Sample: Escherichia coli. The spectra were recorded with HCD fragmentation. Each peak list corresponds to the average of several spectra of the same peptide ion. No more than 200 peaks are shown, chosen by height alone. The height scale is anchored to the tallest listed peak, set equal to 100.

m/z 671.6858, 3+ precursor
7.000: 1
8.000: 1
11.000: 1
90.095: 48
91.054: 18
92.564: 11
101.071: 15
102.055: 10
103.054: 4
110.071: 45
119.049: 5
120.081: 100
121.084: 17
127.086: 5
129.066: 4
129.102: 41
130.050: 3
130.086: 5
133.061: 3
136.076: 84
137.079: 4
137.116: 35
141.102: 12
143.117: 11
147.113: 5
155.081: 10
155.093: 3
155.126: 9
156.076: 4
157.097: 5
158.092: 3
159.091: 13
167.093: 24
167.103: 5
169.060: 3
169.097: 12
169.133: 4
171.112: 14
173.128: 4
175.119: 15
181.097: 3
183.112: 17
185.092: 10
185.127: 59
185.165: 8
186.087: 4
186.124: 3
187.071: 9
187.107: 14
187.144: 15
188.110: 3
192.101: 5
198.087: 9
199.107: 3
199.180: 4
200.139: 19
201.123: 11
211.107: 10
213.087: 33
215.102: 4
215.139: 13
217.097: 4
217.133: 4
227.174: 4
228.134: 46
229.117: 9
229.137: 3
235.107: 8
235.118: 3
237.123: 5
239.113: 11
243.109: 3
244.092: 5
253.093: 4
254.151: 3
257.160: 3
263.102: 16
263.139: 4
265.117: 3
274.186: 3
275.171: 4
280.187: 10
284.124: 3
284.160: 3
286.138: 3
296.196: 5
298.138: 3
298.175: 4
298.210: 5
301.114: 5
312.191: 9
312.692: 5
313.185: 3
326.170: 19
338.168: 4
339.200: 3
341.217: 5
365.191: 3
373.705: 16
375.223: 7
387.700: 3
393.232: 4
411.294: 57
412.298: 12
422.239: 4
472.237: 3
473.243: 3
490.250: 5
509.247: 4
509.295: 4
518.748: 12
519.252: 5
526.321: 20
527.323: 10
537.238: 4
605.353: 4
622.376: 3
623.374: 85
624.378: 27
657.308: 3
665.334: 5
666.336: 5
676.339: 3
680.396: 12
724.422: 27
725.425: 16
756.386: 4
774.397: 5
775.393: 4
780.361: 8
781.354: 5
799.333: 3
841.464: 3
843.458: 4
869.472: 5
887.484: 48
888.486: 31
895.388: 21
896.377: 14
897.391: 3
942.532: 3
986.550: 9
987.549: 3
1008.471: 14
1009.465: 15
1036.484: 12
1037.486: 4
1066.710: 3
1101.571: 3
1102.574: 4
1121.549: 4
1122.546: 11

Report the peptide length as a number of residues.
Peptide length = 17 residues.

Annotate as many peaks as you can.
imm(Q)	101.071
imm(H)	110.071
imm(F)	120.081
imm(F) M+1	121.084
internal-GV-CO	129.102
imm(Y)	136.076
imm(Y) M+1	137.079
internal-GV	157.097
internal-QG-CO	158.092
internal-TP-CO	171.112
internal-TP-H2O	181.097
internal-PD-CO	185.092
y1	185.127
internal-QG	186.087
internal-DV-CO	187.107
internal-DV-CO M+1	188.110
internal-TP	199.107
internal-IL-CO	199.180
internal-DI-CO	201.123
internal-PD	213.087
internal-DV	215.102
internal-IL	227.174
internal-DI	229.117
internal-FD-CO	235.107
internal-YT-CO	237.123
internal-TH	239.113
internal-NQ	243.109
internal-FD	263.102
internal-VY	263.139
internal-YT	265.117
y2	298.210
y5++	312.191
y5++ M+1	312.692
internal-PDI	326.170
y3	411.294
y3 M+1	412.298
y4-NH3	509.295
y4	526.321
y4 M+1	527.323
y5	623.374
y5 M+1	624.378
b6	666.336
y6	724.422
y6 M+1	725.425
y7-H2O	869.472
y7	887.484
y7 M+1	888.486
y8	986.550
y8 M+1	987.549
y9	1101.571
y9 M+1	1102.574

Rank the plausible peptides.
* KTHNQGVFDVYTPDILR[+10.0083], 99%

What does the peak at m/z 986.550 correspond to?
You are looking at y8 at m/z 986.550, which corresponds to the last 8 residues (VYTPDILR), charge 1+.

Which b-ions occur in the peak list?
b6.

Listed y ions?
y1, y2, y3, y4, y5, y6, y7, y8 and y9.

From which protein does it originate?
Formate acetyltransferase 1 (pflB, P09373), residues 143 to 159.